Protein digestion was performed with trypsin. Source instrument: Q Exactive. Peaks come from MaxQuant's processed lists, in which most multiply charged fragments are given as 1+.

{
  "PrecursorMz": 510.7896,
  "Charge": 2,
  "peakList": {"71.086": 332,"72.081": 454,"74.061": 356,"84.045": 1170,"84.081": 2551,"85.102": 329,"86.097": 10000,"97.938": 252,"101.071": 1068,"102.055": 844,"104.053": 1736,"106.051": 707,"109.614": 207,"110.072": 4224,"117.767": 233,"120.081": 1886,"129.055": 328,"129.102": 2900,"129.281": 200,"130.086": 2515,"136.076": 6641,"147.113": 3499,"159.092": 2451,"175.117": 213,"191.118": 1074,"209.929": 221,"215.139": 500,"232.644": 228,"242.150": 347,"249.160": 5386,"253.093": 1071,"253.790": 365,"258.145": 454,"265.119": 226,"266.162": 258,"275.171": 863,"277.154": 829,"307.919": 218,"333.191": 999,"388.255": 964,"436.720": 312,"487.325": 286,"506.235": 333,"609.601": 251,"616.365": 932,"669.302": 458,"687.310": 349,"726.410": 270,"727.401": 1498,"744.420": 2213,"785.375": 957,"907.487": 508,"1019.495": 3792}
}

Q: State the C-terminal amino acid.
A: Lysine, written K.

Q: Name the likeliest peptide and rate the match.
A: {"IYQEVIQK": "very high, 99%"}

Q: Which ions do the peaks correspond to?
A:
mz,ion
72.081,V immonium
84.045,E-H2O immonium
84.081,K-NH3 immonium
86.097,L/I immonium
101.071,Q immonium
102.055,E immonium
129.102,y1-H2O+
130.086,y1-NH3+
136.076,Y immonium
147.113,y1+
242.150,internal IQ
249.160,a2+
258.145,y2-NH3+
275.171,y2+
277.154,b2+
388.255,y3+
487.325,y4+
616.365,y5+
726.410,y6-H2O+
727.401,y6-NH3+
744.420,y6+
907.487,y7+

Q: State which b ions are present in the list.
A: b2.

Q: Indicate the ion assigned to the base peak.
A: The m/z 86.097 peak is L/I immonium, meaning the immonium ion of leucine or isoleucine.

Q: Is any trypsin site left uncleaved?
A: Count: 0.